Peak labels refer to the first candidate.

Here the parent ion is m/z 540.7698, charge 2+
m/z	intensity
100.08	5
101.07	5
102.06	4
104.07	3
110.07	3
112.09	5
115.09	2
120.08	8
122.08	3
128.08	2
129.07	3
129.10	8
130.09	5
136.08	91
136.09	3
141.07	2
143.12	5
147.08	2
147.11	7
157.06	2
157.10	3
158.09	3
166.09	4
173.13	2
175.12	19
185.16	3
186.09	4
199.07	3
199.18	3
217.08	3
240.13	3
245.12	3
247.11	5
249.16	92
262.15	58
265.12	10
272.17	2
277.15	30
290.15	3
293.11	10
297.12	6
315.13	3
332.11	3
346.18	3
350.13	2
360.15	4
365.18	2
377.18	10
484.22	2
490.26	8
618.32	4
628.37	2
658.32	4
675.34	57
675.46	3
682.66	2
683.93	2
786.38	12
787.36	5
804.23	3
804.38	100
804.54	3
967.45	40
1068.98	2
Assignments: {"101.07": "Q immonium", "102.06": "E immonium", "112.09": "R-NH3 immonium", "136.08": "Y immonium", "158.09": "y1-NH3", "175.12": "y1", "186.09": "int(GQ)", "245.12": "y2-NH3", "249.16": "a2", "262.15": "y2", "265.12": "int(YE-CO)", "277.15": "b2", "293.11": "int(YE)", "297.12": "int(EGQ-H2O)", "315.13": "int(EGQ)", "350.13": "int(YEG)", "360.15": "y3-NH3", "377.18": "y3", "484.22": "y8++", "490.26": "y4", "618.32": "y5", "658.32": "y6-NH3", "675.34": "y6", "786.38": "y7-H2O", "787.36": "y7-NH3", "804.38": "y7", "967.45": "y8"}
Candidate: IYEGQLDSR
Confidence: high, 99%
PTMs: none | Elemental formula: C46H73N13O17 | Calculated mass: 1079.5247 Da | Precursor error: +0.3 ppm | Intensity explained: 83% | Backbone bonds with an ion: 8 of 8 | Precursor neutral mass: 1079.525 Da

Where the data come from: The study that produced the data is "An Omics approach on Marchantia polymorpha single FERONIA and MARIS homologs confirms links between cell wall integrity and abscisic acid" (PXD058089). The origin of the sample is Marchantia polymorpha. Sample details: run type: fraction series; material: thallus with rhizoids; pooled conditions: Tak-1, Tak-2, Mpfer-1, Mpmri-1; extract: strong cation exchange fractionation; fraction: SCX fraction 6. enzyme=trypsin. Instrument: Q Exactive Plus; fragmentation: HCD.